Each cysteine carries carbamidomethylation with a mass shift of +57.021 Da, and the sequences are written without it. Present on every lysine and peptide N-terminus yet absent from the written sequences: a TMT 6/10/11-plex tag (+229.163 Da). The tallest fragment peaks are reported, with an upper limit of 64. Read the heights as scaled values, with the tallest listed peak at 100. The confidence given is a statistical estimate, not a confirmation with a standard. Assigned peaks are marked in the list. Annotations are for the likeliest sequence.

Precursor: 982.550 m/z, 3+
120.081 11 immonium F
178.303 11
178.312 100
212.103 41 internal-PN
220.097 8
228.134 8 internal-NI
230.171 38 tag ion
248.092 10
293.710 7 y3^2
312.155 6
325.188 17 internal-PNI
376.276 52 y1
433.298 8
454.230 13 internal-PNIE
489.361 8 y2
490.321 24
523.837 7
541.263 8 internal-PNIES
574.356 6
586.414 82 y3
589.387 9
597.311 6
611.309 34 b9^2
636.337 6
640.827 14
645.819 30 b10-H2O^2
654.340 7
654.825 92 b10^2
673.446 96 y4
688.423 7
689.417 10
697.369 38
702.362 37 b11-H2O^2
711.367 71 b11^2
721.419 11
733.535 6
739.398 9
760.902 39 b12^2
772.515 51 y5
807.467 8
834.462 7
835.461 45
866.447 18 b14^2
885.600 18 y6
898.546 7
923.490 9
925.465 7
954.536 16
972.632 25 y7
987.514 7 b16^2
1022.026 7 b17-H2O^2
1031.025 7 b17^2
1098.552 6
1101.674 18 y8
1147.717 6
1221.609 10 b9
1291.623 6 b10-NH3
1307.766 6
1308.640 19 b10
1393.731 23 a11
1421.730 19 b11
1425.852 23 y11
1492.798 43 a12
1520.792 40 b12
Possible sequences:
1. FRGESTQGESIVPNIESIVSPIK (confidence 0.99)
Modified residues: only the fixed ones; Molecular formula: C125[13C]8H219N31[15N]2O41; Matched intensity: 71%; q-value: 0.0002; Order taken from the database: F1-E9, P13-N14

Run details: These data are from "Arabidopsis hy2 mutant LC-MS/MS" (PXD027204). This one is from Arabidopsis thaliana. Experimental condition: strain: Col-4; material: seedlings; genotype: wild type; medium: half-strength Murashige and Skoog, 1% sucrose, agar; fraction: 5. The digesting enzyme was trypsin. Peptides were fragmented with HCD and the spectra were recorded on Orbitrap Fusion Lumos.